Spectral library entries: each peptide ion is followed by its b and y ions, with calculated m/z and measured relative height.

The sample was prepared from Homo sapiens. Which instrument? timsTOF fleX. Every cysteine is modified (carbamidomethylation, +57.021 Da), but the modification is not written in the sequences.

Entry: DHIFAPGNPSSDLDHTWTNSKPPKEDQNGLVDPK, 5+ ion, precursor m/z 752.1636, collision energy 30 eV
	244.166 : 63.9 "y(2)"
	253.093 : 18.8 "b(2)"
	359.193 : 22.6 "y(3)"
	366.177 : 55.6 "b(3)"
	426.704 : 100.0 "b(8)++"
	475.230 : 49.6 "b(9)++"
	493.251 : 51.1 "y(9)++"
	513.246 : 50.4 "b(4)"
	584.283 : 78.2 "b(5)"
	718.873 : 60.9 "y(13)++"
	738.357 : 45.9 "b(7)"
	742.409 : 30.1 "y(7)"
	852.400 : 35.3 "b(8)"
	870.468 : 42.8 "y(8)"
	1053.469 : 28.6 "b(19)++"
	1096.985 : 66.2 "b(20)++"
	1238.544 : 10.5 "b(12)"

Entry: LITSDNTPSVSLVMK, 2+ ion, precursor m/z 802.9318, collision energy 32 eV
	278.153 : 54.3 "y(2)"
	530.282 : 64.5 "b(5)"
	577.338 : 96.4 "y(5)"
	745.373 : 100.0 "b(7)"
	860.491 : 83.3 "y(8)"
	1028.526 : 35.5 "b(10)"
	1075.582 : 34.8 "y(10)"
	1190.609 : 6.5 "y(11)"
	1327.710 : 6.5 "b(13)"
	1378.688 : 15.2 "y(13)"

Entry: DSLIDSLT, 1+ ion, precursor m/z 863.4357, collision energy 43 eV
	316.150 : 87.2 "b(3)"
	429.234 : 37.2 "b(4)"
	544.261 : 36.5 "b(5)"
	548.293 : 37.8 "y(5)"
	631.293 : 100.0 "b(6)"
	661.377 : 29.1 "y(6)"
	744.377 : 40.6 "b(7)"

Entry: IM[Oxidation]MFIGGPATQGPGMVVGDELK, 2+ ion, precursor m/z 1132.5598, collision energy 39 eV
	561.288 : 46.9 "y(5)"
	652.320 : 72.9 "b(5)"
	660.356 : 75.3 "y(6)"
	759.425 : 77.8 "y(7)"
	766.363 : 37.0 "b(7)"
	1035.500 : 12.3 "b(10)"
	1101.561 : 66.7 "y(11)"
	1163.559 : 38.3 "b(11)"
	1330.667 : 13.6 "y(13)"
	1498.757 : 100.0 "y(15)"

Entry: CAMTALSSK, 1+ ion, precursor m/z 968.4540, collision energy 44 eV
	363.116 : 100.0 "b(3)"
	434.261 : 91.8 "y(4)"
	535.200 : 64.0 "b(5)"
	606.346 : 100.0 "y(6)"
	648.284 : 91.8 "b(6)"
	735.316 : 91.8 "b(7)"
	737.386 : 61.6 "y(7)"

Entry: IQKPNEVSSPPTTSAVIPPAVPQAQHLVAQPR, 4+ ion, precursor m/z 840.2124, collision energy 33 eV
	410.743 : 72.5 "y(7)++"
	622.847 : 35.7 "y(11)++"
	690.362 : 29.2 "b(13)++"
	733.878 : 63.1 "b(14)++"
	769.396 : 45.6 "b(15)++"
	804.952 : 100.0 "y(15)++"
	818.931 : 5.3 "b(16)++"
	861.494 : 48.5 "y(16)++"
	875.473 : 53.2 "b(17)++"
	896.484 : 13.5 "b(8)"
	911.028 : 47.9 "y(17)++"
	1019.574 : 47.9 "y(9)"
	1177.621 : 24.6 "b(11)"

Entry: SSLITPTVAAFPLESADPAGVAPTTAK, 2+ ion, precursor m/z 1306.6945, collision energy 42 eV
	288.155 : 43.1 "b(3)"
	401.239 : 39.2 "b(4)"
	420.245 : 71.6 "y(4)"
	517.298 : 28.4 "y(5)"
	588.335 : 45.1 "y(6)"
	799.456 : 48.0 "b(8)"
	870.493 : 100.0 "b(9)"
	941.530 : 54.9 "b(10)"
	1088.599 : 57.9 "b(11)"
	1427.778 : 54.9 "b(14)"

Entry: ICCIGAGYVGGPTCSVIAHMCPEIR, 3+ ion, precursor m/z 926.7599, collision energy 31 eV
	274.122 : 55.2 "b(2)"
	288.203 : 87.4 "y(2)"
	434.153 : 100.0 "b(3)"
	471.718 : 7.0 "y(7)++"
	547.237 : 57.3 "b(4)"
	604.258 : 43.4 "b(5)"
	613.313 : 46.9 "y(10)++"
	674.329 : 13.3 "y(5)"
	675.295 : 67.8 "b(6)"
	732.317 : 31.5 "b(7)"
	805.370 : 23.1 "y(6)"
	835.894 : 67.1 "y(14)++"
	864.405 : 74.1 "y(15)++"
	892.916 : 66.5 "y(16)++"
	895.380 : 40.6 "b(8)"
	942.428 : 68.6 "y(7)"
	942.450 : 45.5 "y(17)++"
	994.448 : 55.2 "b(9)"
	1013.466 : 7.0 "y(8)"
	1023.982 : 58.1 "y(18)++"
	1051.470 : 35.7 "b(10)"
	1052.492 : 69.9 "y(19)++"
	1052.975 : 44.8 "b(20)++"
	1088.011 : 98.6 "y(20)++"
	1116.522 : 44.8 "y(21)++"
	1126.550 : 17.5 "y(9)"
	1132.991 : 6.3 "b(21)++"
	1173.064 : 86.0 "y(22)++"
	1253.079 : 27.3 "y(23)++"
	1312.650 : 16.8 "y(11)"
	1472.681 : 7.0 "y(12)"

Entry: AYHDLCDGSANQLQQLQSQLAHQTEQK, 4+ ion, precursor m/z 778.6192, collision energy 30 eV
	510.198 : 64.0 "b(9)++"
	585.299 : 44.2 "y(10)++"
	600.278 : 61.6 "b(5)"
	649.328 : 100.0 "y(11)++"
	666.767 : 10.5 "b(12)++"
	723.309 : 91.8 "b(13)++"
	769.900 : 80.2 "y(13)++"
	833.929 : 23.3 "y(14)++"
	841.416 : 54.6 "y(7)"
	890.471 : 32.6 "y(15)++"
	932.357 : 26.7 "b(8)"
	954.500 : 66.3 "y(8)"
	1011.522 : 82.6 "y(17)++"
	1019.389 : 44.2 "b(9)"

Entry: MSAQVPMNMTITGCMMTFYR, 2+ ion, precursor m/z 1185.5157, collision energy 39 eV
	338.182 : 77.0 "y(2)"
	418.175 : 100.0 "b(4)"
	517.244 : 90.8 "b(5)"
	586.298 : 74.7 "y(4)"
	614.297 : 50.6 "b(6)"
	717.339 : 55.2 "y(5)"
	990.421 : 59.8 "b(9)"
	1008.410 : 32.2 "y(7)"
	1065.431 : 23.0 "y(8)"
	1091.468 : 97.7 "b(10)"
	1166.479 : 13.8 "y(9)"
	1305.600 : 43.7 "b(12)"
	1511.651 : 26.4 "y(12)"